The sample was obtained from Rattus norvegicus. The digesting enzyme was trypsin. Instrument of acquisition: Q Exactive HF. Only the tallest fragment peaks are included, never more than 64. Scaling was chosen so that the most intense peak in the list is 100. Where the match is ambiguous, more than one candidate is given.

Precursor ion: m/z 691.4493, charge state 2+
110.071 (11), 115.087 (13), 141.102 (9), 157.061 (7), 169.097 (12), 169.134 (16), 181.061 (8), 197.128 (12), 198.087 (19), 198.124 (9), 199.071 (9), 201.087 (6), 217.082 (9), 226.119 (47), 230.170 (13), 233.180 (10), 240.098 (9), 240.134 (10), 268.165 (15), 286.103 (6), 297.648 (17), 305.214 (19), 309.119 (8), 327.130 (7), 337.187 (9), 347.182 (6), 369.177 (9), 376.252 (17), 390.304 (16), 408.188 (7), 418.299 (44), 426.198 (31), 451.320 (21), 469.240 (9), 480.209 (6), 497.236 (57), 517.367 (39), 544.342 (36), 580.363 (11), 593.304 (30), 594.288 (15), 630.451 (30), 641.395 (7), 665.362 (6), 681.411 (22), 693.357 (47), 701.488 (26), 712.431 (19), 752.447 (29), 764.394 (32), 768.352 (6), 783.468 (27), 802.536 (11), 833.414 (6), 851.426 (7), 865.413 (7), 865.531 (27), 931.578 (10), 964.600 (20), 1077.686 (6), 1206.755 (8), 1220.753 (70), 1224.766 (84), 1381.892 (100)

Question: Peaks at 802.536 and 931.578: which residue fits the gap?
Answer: Delta = 129.042; match: glutamate (E) (residue mass 129.043).

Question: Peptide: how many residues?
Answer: Peptide length = 7 residues.

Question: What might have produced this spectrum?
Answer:
* (tmtpro)-LVLATEK(tmtpro) [99%]

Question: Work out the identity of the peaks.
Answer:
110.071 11 ?
115.087 13 ?
141.102 9 ?
157.061 7 ?
169.097 12 ?
169.134 16 ?
181.061 8 ?
197.128 12 ?
198.087 19 ?
198.124 9 ?
199.071 9 ?
201.087 6 ?
217.082 9 ?
226.119 47 ?
230.170 13 ?
233.180 10 ?
240.098 9 ?
240.134 10 ?
268.165 15 ?
286.103 6 ?
297.648 17 ?
305.214 19 whole tag
309.119 8 ?
327.130 7 ?
337.187 9 ?
347.182 6 ?
369.177 9 ?
376.252 17 ?
390.304 16 a1
408.188 7 ?
418.299 44 b1
426.198 31 ?
451.320 21 y1
469.240 9 ?
480.209 6 ?
497.236 57 ?
517.367 39 b2
544.342 36 ?
580.363 11 y2
593.304 30 ?
594.288 15 ?
630.451 30 b3
641.395 7 ?
665.362 6 ?
681.411 22 y3
693.357 47 ?
701.488 26 b4
712.431 19 ?
752.447 29 y4
764.394 32 ?
768.352 6 ?
783.468 27 ?
802.536 11 b5
833.414 6 ?
851.426 7 ?
865.413 7 ?
865.531 27 y5
931.578 10 b6
964.600 20 y6
1077.686 6 ?
1206.755 8 ?
1220.753 70 ?
1224.766 84 ?
1381.892 100 p

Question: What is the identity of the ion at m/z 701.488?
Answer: The m/z 701.488 peak is b4, meaning the first 4 residues (LVLA), charge 1+.

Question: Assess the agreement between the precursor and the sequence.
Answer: The theoretical value, m/z 691.4491, yields a relative error of +0.2 ppm.